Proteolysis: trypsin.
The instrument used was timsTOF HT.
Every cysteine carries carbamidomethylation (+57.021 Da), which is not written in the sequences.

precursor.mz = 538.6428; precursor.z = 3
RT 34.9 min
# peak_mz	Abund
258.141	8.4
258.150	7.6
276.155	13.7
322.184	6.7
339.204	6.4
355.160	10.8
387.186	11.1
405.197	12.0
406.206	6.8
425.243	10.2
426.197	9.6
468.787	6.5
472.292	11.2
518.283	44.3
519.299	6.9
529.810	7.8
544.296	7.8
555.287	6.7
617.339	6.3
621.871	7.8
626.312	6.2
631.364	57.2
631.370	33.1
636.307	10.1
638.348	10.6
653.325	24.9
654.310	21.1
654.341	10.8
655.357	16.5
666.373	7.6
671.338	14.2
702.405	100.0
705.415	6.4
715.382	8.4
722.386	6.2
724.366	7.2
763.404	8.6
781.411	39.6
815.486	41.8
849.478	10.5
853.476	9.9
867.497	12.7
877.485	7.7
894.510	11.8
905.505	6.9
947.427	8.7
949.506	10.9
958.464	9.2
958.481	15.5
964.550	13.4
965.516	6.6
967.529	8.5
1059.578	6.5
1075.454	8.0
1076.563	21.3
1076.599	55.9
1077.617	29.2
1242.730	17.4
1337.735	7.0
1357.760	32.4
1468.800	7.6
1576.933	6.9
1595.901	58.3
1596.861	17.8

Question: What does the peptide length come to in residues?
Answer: 14 residues long.

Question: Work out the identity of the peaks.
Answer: 702.405 = y(6) | 631.364 = y(5) | 518.283 = y(4) | 815.486 = y(7) | 781.411 = b(7)-H2O | 1357.760 = y(12) | 653.325 = b(6)-H2O | 654.310 = b(6)-NH3 | 1242.730 = y(11) | 671.338 = b(6) | 276.155 = y(2) | 405.197 = y(3) | 894.510 = b(8)-H2O | 472.292 = y(8)++ | 387.186 = y(3)-H2O | 355.160 = b(3)-NH3 | 426.197 = b(4)-NH3 | 258.141 = y(2)-H2O | 621.871 = y(11)++ | 529.810 = y(9)++

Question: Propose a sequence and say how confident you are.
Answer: QKDALDKIAILEEK, 99%

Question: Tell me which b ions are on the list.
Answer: b6.

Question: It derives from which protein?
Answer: Valine--tRNA ligase (valS, A0A3M7L923), residues 854 to 867.

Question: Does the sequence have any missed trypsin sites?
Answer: Uncut after K2 and K7; total 2.

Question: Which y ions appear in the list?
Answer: y2, y3, y4, y5, y6, y7, y8, y9, y11 and y12.